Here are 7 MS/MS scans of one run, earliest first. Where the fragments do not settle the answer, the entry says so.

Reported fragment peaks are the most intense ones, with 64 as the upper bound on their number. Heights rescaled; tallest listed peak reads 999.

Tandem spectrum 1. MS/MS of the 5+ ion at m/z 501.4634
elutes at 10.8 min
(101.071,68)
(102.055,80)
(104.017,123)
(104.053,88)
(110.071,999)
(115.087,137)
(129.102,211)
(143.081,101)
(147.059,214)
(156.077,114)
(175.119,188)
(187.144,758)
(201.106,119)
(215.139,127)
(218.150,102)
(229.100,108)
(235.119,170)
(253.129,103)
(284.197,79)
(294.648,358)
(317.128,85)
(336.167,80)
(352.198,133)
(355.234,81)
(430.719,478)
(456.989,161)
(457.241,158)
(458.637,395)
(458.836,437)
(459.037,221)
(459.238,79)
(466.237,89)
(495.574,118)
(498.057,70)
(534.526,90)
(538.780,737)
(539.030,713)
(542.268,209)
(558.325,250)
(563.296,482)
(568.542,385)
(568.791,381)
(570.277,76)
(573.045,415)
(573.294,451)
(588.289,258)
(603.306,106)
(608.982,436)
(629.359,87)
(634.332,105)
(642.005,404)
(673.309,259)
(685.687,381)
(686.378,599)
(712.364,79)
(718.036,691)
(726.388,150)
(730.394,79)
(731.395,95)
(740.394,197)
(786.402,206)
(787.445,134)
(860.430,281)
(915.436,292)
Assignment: TLHPMVHGGLLHRRDNEEHVR 0.90
Observed mass: 2502.281 Da
Identified fragments: y1 +R at 175.12 | y14^3 at 563.30 | y15^3 +H at 608.98 | y16^3 +V at 642.01 | y17^3 +M at 685.69 | y18^3 +P at 718.04 | y19^5 +H at 458.64 | b2 +TL at 215.14 | b3 +H at 352.20 | a2 at 187.14 | p-NH3^5 at 498.06 | int(GLL) at 284.20 | imm(E) at 102.06 | imm(M) at 104.05 | imm(H) at 110.07 | y19^5 isotope at 458.84 | y19^5 2nd isotope at 459.04 | y19^5 3rd isotope at 459.24
Further peaks fit a co-eluting peptide: ERQQMLEPHTPH [z=3] - y1 at 156.08 | y2 at 253.13 | b4 at 542.27 | y5 at 588.29 | b5 at 673.31 | b7 at 915.44

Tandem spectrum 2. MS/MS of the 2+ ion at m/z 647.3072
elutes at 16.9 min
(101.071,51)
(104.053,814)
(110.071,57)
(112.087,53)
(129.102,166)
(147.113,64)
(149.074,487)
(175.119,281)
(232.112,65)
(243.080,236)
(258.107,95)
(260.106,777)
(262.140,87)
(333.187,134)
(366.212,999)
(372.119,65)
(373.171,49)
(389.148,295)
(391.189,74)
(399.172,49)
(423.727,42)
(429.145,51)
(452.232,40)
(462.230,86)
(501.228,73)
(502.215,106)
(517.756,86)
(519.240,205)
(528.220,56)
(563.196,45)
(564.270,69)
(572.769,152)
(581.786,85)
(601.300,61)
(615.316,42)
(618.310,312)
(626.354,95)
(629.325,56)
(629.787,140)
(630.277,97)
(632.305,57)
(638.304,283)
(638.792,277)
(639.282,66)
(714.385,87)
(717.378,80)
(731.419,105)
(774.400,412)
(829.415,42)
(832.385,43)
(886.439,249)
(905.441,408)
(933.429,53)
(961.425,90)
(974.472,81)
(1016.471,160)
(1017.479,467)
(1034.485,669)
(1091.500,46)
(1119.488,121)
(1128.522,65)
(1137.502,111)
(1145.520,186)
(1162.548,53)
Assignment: MQMGDLREASR 0.99
Observed mass: 1292.600 Da
Identified fragments: y1 +R at 175.12 | y3 +AS at 333.19 | y4 +E at 462.23 | y6 +LR at 731.42 | y6^2 at 366.21 | y7^2 +D at 423.73 | y8^2 +G at 452.23 | y9^2 +M at 517.76 | y10 +Q at 1162.55 | y10^2 at 581.79 | b2 +MQ at 260.11 | b5 +MGD at 563.20 | b7 +LR at 832.39 | b8 +E at 961.43 | b10 +AS at 1119.49 | y5-NH3 at 601.30 | y6-NH3 at 714.39 | y7-NH3 at 829.42 | y8-NH3 at 886.44 | y9-NH3 at 1017.48 | b2-NH3 at 243.08 | a2 at 232.11 | a8 at 933.43 | a10 at 1091.50 | p-H2O^2 at 638.30 | p-NH3^2 at 638.79 | imm(Q) at 101.07 | imm(M) at 104.05 | imm(R-NH3) at 112.09
Further peaks fit a co-eluting peptide: MQEMGVVQEDK [z=2] - y1 at 147.11 | y2 at 262.14 | b3 at 389.15 | y4 at 519.24 | y5 at 618.31 | y6 at 717.38 | y7 at 774.40 | y8 at 905.44 | y9 at 1034.49

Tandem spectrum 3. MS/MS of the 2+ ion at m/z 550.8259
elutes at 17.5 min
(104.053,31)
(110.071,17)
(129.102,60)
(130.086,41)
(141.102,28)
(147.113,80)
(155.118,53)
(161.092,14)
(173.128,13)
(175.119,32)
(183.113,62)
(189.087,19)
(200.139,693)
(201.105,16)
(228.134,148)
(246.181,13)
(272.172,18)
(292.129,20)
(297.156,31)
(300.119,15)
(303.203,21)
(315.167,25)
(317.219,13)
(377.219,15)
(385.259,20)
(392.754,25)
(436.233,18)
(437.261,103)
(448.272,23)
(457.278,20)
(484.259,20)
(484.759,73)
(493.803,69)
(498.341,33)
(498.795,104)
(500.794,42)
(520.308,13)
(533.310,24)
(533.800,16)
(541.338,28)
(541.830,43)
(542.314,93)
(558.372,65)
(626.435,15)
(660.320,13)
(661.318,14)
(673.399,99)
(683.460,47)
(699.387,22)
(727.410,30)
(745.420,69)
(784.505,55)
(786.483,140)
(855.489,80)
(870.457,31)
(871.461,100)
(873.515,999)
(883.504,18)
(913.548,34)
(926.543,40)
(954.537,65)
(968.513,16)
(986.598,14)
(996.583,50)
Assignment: NISIDRVGVK 0.99
Observed mass: 1099.637 Da
Identified fragments: y1 +K at 147.11 | y2 +V at 246.18 | y3 +G at 303.20 | y5 +RV at 558.37 | y6 +D at 673.40 | y7 +I at 786.48 | y8 +S at 873.52 | y8^2 at 437.26 | y9 +I at 986.60 | y9^2 at 493.80 | b2 +NI at 228.13 | b3 +S at 315.17 | b9 at 954.54 | y1-H2O at 129.10 | y1-NH3 at 130.09 | b3-H2O at 297.16 | a2 at 200.14 | a9 at 926.54 | p-NH3^2 at 542.31

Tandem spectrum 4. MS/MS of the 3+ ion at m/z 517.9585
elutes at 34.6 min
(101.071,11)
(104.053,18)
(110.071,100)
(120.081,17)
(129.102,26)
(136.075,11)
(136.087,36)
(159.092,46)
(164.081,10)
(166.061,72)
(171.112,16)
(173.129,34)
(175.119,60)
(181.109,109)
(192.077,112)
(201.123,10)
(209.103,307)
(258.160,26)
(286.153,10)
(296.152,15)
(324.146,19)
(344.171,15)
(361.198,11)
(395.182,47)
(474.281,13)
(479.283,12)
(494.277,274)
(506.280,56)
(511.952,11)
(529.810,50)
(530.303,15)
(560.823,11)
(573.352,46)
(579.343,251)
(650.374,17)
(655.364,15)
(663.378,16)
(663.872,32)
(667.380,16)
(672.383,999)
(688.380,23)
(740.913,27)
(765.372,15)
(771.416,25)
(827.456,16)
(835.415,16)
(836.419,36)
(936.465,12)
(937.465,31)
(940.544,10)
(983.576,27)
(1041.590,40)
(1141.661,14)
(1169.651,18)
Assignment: AHWVTLRDVLWR 0.99
Observed mass: 1550.854 Da
Identified fragments: y1 +R at 175.12 | y2 +W at 361.20 | y3 +L at 474.28 | y4 +V at 573.35 | y5 +D at 688.38 | y7^2 +LR at 479.28 | y8^2 +T at 529.81 | y9^2 +V at 579.34 | y10^2 +W at 672.38 | y11^2 +H at 740.91 | y11^3 at 494.28 | b2 +AH at 209.10 | b3 +W at 395.18 | y2-NH3 at 344.17 | y6-NH3 at 827.46 | y7-NH3 at 940.54 | y8-NH3 at 1041.59 | y10-H2O^2 at 663.38 | y10-NH3^2 at 663.87 | a2 at 181.11 | p-H2O^3 at 511.95 | int(VT-CO) at 173.13 | int(VT) at 201.12 | int(WV-CO) at 258.16 | int(WV) at 286.15 | int(HW-CO) at 296.15 | int(HW) at 324.15 | imm(H) at 110.07 | imm(W) at 159.09

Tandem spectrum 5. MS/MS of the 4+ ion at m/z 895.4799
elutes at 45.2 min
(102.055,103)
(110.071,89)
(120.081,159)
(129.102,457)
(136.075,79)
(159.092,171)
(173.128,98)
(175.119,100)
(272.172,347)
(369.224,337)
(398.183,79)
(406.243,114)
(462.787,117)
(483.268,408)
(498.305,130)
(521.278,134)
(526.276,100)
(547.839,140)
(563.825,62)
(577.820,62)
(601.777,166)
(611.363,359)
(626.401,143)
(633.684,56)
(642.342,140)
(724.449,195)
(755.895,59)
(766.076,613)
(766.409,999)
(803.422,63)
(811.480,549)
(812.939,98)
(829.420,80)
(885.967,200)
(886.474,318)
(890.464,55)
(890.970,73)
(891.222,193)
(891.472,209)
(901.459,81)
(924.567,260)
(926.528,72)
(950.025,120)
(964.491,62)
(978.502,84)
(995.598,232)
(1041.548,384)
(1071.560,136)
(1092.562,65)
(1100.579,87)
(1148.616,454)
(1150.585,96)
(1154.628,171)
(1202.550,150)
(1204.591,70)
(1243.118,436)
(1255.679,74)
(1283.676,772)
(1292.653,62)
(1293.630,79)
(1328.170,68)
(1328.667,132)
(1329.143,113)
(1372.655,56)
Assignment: VRIGSLWGGDLEPGGWKFLDDADVALSLKNPPR 0.99
Observed mass: 3577.890 Da
Identified fragments: y1 +R at 175.12 | y2 +P at 272.17 | y3 +P at 369.22 | y4 +N at 483.27 | y5 +K at 611.36 | y6 +L at 724.45 | y7 +S at 811.48 | y7^2 at 406.24 | y8 +L at 924.57 | y8^2 at 462.79 | y9 +A at 995.60 | y9^2 at 498.31 | y10^2 +V at 547.84 | y14^2 at 755.90 | y16^2 +FL at 885.97 | y17^2 +K at 950.03 | y17^3 at 633.68 | y19^2 +GW at 1071.56 | y21^2 +PG at 1148.62 | y21^3 at 766.08 | b6 at 626.40 | b9 +WGG at 926.53 | b10 +D at 1041.55 | b10^2 at 521.28 | b11 +L at 1154.63 | b11^2 at 577.82 | b12 +E at 1283.68 | b12^2 at 642.34 | b18^2 at 978.50 | b20^2 +LD at 1092.56 | b23^2 +DAD at 1243.12 | b24^2 +V at 1292.65 | b25^2 +A at 1328.17 | b2-NH3^2 at 120.08 | a12 at 1255.68 | p-H2O^4 at 890.97 | p-NH3^4 at 891.22 | int(PGGW) at 398.18 | int(PGGWK) at 526.28 | imm(E) at 102.06 | imm(W) at 159.09 | y21^3 isotope at 766.41 | y16^2 isotope at 886.47 | p-NH3^4 isotope at 891.47 | b25^2 isotope at 1328.67

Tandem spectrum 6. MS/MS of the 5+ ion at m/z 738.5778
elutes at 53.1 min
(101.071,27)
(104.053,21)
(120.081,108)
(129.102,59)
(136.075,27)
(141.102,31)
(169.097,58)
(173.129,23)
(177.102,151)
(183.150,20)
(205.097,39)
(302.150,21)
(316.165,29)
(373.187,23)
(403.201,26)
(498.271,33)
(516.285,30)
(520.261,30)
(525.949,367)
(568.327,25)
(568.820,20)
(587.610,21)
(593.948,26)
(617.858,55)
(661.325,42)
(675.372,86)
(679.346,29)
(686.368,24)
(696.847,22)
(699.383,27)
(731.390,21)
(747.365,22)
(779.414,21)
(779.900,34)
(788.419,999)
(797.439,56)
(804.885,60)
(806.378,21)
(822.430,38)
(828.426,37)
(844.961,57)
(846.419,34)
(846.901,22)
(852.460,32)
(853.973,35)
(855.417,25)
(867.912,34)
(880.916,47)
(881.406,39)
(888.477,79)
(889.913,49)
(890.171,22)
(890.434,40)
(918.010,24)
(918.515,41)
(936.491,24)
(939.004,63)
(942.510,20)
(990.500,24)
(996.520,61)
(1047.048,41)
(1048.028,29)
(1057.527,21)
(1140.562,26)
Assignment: GFPAFSIYGKDVQDATDTSIPEDVAEKILRFCR 0.90
Observed mass: 3687.853 Da
Identified fragments: y9^2 at 568.33 | y10^2 +V at 617.86 | y11^2 +D at 675.37 | y13^2 +PE at 788.42 | y13^3 at 525.95 | y14^2 +I at 844.96 | y15^2 +S at 888.48 | y16^2 +T at 939.00 | y17^2 +D at 996.52 | y18^2 +T at 1047.05 | y26^3 at 990.50 | b2 +GF at 205.10 | b3 +P at 302.15 | b4 +A at 373.19 | b5 +F at 520.26 | y12-NH3^2 at 731.39 | y13-H2O^2 at 779.41 | y13-NH3^2 at 779.90 | b13-H2O^2 at 696.85 | a2 at 177.10 | int(PA-CO) at 141.10 | int(PA) at 169.10 | int(FPA) at 316.17 | int(PAFS) at 403.20 | int(PAFSI) at 516.29 | int(PAFSIY) at 679.35 | imm(Q) at 101.07 | imm(F) at 120.08 | imm(Y) at 136.08

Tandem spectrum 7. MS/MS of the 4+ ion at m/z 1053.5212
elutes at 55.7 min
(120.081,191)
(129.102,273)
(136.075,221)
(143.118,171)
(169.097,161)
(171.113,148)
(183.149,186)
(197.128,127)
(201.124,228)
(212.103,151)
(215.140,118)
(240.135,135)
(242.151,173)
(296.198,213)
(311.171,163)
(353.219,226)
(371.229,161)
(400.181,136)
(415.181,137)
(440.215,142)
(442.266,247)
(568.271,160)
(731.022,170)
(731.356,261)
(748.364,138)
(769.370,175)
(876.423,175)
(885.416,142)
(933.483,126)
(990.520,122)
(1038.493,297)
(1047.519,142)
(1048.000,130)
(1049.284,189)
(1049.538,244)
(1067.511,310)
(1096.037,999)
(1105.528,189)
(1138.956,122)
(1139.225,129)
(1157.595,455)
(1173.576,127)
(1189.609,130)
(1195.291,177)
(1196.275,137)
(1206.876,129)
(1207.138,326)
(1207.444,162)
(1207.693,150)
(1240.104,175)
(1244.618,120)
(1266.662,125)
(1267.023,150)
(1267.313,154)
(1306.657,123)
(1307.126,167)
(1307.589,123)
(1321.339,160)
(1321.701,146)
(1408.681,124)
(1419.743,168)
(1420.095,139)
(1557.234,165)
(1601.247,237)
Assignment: GILSLGEDLISPEAGFTAEDLDKLDYLFMTAHSANETAR 0.60
Observed mass: 4210.056 Da
Identified fragments: y7 at 748.36 | y8 +H at 885.42 | y25^2 at 1408.68 | y28^2 +PEA at 1557.23 | y28^3 at 1038.49 | y29^3 +S at 1067.51 | b2 +GI at 171.11 | b4 +LS at 371.23 | b4-H2O at 353.22 | a2 at 143.12 | imm(F) at 120.08 | imm(Y) at 136.08

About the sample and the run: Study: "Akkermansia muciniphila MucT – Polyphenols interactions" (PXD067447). This one is from Akkermansia muciniphila ATCC BAA-835. Conditions of this sample: strain: MucT (ATCC BAA-835); material: cells; medium: basal medium; treatment: vehicle control; time: 12 h. The protease here was trypsin. Fragmentation by HCD; spectra measured on Orbitrap Exploris 480.